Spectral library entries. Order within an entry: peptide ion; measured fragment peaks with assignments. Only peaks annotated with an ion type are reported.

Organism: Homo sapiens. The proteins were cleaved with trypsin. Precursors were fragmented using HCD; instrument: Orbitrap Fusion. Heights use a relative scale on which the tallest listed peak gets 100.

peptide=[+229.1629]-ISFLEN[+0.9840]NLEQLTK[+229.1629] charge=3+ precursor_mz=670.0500
<pre>
1290.683		17 b(9)
1161.633		18 b(8)
1048.552		75 b(7)
1030.540		11 b(7)-18
934.511		16 b(6)
847.511		28 y(5)
819.482		76 b(5)
718.467		51 y(4)
701.440		12 y(4)-17
690.439		53 b(4)
590.408		52 y(3)
577.354		34 b(3)
477.323		100 y(2)
376.275		84 y(1)
350.731		10 y(4)-18^2
243.134		13 internal LE
230.170		24 tag ion
230.077		20 internal N[+0.9840]N
120.081		30 imm(F)
</pre>
Match probability: 95%

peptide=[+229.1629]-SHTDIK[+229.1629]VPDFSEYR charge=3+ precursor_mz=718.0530
<pre>
1012.471		17 y(8)
918.481		18 y(13)^2
913.406		71 y(7)
907.988		67 b(12)^2
850.450		19 y(12)^2 M+1
849.949		12 y(12)^2
843.467		13 b(11)^2
741.912		98 y(10)^2
726.416		82 b(9)^2
712.380		38 p-17^3
712.048		19 p-18^3
701.326		94 y(5)
685.376		10 y(9)^2
670.336		90 b(4)
620.377		54 b(7)^2
570.842		61 b(6)^2
454.262		15 b(2)
338.182		100 y(2)
321.155		14 y(2)-17
317.202		21 b(1)
230.170		67 tag ion
175.119		42 y(1)
136.076		21 imm(Y)
110.071		18 imm(H)
</pre>
Match probability: 99%

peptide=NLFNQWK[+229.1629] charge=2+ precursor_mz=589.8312
<pre>
951.527		31 y(5)
934.501		10 y(5)-17
804.458		59 y(4)
787.432		13 y(4)-17
690.415		35 y(3)
673.388		17 y(3)-17
672.404		4 y(3)-18
617.305		3 b(5)
581.318		5 p-17^2
562.355		100 y(2)
545.329		3 y(2)-17
489.246		4 b(4)
390.177		6 internal FNQ
376.276		89 y(1)
375.203		28 b(3)
358.176		4 b(3)-17
357.192		6 b(3)-18
262.119		10 internal FN
243.109		7 internal NQ
230.170		13 tag ion
228.134		39 b(2)
200.140		86 a(2)
120.081		38 imm(F)
</pre>
Match probability: 98%

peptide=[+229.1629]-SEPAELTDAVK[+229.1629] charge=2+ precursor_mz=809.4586
<pre>
1301.708		12 y(10)
1242.642		30 b(10)
1172.672		90 y(9)
1143.571		24 b(9)
1075.618		10 y(8)
1072.536		78 b(8)
1004.589		13 y(7)
957.512		11 b(7)
875.540		27 y(6)
856.460		23 b(6)
800.454		33 p-18^2
762.457		28 y(5)
743.377		40 b(5)
661.408		14 y(4)
614.330		13 b(4)
546.381		78 y(3)
475.345		15 y(2)
446.244		100 b(2)
418.249		28 a(2)
376.275		72 y(1)
317.202		27 b(1)
230.170		82 tag ion
</pre>
Match probability: 99%

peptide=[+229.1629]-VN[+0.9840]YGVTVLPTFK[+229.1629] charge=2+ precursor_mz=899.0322
<pre>
1468.829		9 y(11)
1353.800		32 y(10)
1190.734		8 y(9)
1076.621		19 b(8)
1048.624		3 a(8)
1034.648		11 y(7)
963.536		13 b(7)
933.594		6 y(6)
890.031		4 p-18^2
864.466		7 b(6)
834.536		18 y(5)
763.419		7 b(5)
735.426		4 a(5)
721.445		65 y(4)
664.349		4 b(4)
607.329		8 b(3)
523.344		7 y(2)
444.265		100 b(2)
376.275		23 y(1)
329.238		21 b(1)
301.244		10 a(1)
230.170		39 tag ion
</pre>
Match probability: 99%